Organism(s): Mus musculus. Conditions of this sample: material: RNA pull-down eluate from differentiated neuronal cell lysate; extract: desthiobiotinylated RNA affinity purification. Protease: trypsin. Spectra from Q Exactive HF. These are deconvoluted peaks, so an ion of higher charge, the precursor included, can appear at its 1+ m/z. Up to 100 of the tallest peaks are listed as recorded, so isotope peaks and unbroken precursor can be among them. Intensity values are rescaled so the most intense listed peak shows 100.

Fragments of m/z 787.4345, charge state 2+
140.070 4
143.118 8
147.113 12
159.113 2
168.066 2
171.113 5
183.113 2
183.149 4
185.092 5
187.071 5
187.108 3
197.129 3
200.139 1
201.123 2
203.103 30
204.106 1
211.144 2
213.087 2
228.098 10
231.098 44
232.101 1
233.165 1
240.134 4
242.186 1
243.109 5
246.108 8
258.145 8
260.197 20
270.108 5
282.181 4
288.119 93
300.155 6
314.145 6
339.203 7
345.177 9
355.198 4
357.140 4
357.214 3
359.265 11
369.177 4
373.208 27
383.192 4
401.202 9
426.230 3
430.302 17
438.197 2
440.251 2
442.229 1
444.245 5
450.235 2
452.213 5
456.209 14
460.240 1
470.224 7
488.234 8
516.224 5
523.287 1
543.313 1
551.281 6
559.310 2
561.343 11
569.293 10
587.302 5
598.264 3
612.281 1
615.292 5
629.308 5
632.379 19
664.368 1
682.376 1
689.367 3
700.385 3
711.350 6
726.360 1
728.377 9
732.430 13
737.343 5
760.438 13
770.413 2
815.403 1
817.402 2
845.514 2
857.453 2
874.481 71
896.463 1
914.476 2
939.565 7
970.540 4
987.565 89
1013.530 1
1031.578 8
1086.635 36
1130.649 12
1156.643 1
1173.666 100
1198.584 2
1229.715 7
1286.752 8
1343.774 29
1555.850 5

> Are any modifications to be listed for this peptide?
Negative.

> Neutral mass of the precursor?
Neutral mass = 2 × (m/z − 1.00728) = 1572.854 Da.

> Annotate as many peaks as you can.
143.118 internal GL-CO | 147.113 y1 | 159.113 internal SV-CO | 171.113 internal GL | 183.113 internal LS-H2O | 187.071 internal EG | 187.108 internal SV | 201.123 internal LS | 203.103 a2 | 204.106 a2 M+1 | 213.087 b2-H2O | 231.098 b2 | 232.101 b2 M+1 | 240.134 internal GLS-H2O | 242.186 y2-H2O | 243.109 internal NQ | 258.145 internal GLS | 260.197 y2 | 270.108 b3-H2O | 288.119 b3 | 300.155 internal EGL | 314.145 internal NQA | 357.214 internal GLSV | 359.265 y3 | 373.208 a4 | 383.192 b4-H2O | 401.202 b4 | 430.302 y4 | 460.240 a5 | 470.224 b5-H2O | 488.234 b5 | 559.310 a6 | 561.343 y5 | 569.293 b6-H2O | 587.302 b6 | 632.379 y6 | 682.376 b7-H2O | 700.385 b7 | 760.438 y7 | 857.453 y8-NH3 | 874.481 y8 | 970.540 y9-NH3 | 987.565 y9 | 1013.530 b10 | 1086.635 y10 | 1156.643 y11-NH3 | 1173.666 y11 | 1198.584 b12-NH3 | 1286.752 y12 | 1343.774 y13

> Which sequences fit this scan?
TEGLSVLNQAMAVIK [99%]

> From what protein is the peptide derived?
Eukaryotic translation initiation factor 2 subunit 1 (Eif2s1, Q6ZWX6), residues 245 to 259.

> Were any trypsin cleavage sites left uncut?
Zero missed sites.